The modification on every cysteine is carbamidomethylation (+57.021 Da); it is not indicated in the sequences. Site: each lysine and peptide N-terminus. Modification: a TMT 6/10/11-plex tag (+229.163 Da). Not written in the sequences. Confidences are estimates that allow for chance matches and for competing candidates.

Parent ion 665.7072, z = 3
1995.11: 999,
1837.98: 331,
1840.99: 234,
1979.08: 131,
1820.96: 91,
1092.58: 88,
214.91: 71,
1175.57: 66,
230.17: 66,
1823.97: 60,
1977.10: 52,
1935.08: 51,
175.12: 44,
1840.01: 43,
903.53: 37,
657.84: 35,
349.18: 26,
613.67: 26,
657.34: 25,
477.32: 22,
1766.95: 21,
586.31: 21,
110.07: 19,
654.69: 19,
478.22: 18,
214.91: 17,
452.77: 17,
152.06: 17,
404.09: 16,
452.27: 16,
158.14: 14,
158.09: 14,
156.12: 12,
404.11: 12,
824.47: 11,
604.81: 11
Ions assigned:
- 175.12: y1 +R
- 349.18: y3 +SS
- 478.22: y4 +E
- 1092.58: y7 +KQE
- 903.53: b5
- 452.27: b5(2+)
- 158.09: y1-17
- 1995.11: parent
- 230.17: cleaved tag
- 452.77: b5(2+)+i
Match: GGKSDKQEESSR
Confidence: 90%
Mods: only the fixed ones; Theoretical neutral mass: 1994.1001 Da; Precursor mass error: -0.2 ppm; Bonds covered: 4 of 11; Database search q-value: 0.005; Source protein: Supervillin (SVIL, O95425); Residues: 150-161; Observed mass: 1994.100 Da; Order not shown by the fragments: G1-D5, K6-E8

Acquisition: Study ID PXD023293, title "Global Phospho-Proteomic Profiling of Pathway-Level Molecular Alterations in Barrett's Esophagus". In terms of species, the sample is from Homo sapiens. Sample details: material: esophageal biopsy; multiplexed: Barrett's esophagus, paired adjacent normal and non-Barrett's control biopsies. For digestion, trypsin was used. Spectra from Q Exactive HF-X. The software merged each recognised isotope cluster into one peak at charge 1.